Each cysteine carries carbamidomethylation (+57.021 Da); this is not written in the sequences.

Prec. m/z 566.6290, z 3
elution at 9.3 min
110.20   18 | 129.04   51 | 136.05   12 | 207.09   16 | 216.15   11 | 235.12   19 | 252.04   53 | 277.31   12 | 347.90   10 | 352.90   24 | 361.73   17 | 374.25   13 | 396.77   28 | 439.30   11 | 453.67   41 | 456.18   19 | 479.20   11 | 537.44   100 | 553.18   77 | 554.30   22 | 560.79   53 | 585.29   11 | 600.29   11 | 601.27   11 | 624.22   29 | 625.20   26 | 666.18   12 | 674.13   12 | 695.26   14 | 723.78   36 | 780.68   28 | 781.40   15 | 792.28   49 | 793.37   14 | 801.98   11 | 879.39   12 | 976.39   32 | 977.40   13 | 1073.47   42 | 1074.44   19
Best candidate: HNTGSKPPSPAAPPPSR, probability 99%
PTMs: none
Chemical formula: C73H116N24O23
Calculated mass: 1696.8645 Da
Backbone bonds with an ion: 11 of 16
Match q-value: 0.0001
From protein: Smrter, isoform G (Smr, M9PGZ8)
Species: Drosophila melanogaster
Neutral mass: 1696.865 Da
Residues whose order the peaks leave open: T3-S5, P14-R17
Peak identities:
110.20   18 = ? | 129.04   51 = ? | 136.05   12 = ? | 207.09   16 = ? | 216.15   11 = ? | 235.12   19 = ? | 252.04   53 = b2+ | 277.31   12 = y5++ | 347.90   10 = ? | 352.90   24 = ? | 361.73   17 = b7++ | 374.25   13 = ? | 396.77   28 = y8++ | 439.30   11 = ? | 453.67   41 = b9++ | 456.18   19 = y4+ | 479.20   11 = ? | 537.44   100 = y11++ | 553.18   77 = y5+ | 554.30   22 = y5+ iso1 | 560.79   53 = p-H2O+++ | 585.29   11 = ? | 600.29   11 = ? | 601.27   11 = y12++ | 624.22   29 = y6+ | 625.20   26 = ? | 666.18   12 = ? | 674.13   12 = ? | 695.26   14 = y7+ | 723.78   36 = y15++ | 780.68   28 = y16++ | 781.40   15 = ? | 792.28   49 = y8+ | 793.37   14 = y8+ iso1 | 801.98   11 = ? | 879.39   12 = y9+ | 976.39   32 = y10+ | 977.40   13 = y10+ iso1 | 1073.47   42 = y11+ | 1074.44   19 = ?

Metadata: The study's record names Drosophila melanogaster and Homo sapiens. Conditions of this sample: strain: S2. Proteolysis was carried out with trypsin. Recorded on Orbitrap Fusion. Fragments were measured at unit resolution, so match them within 0.5 m/z.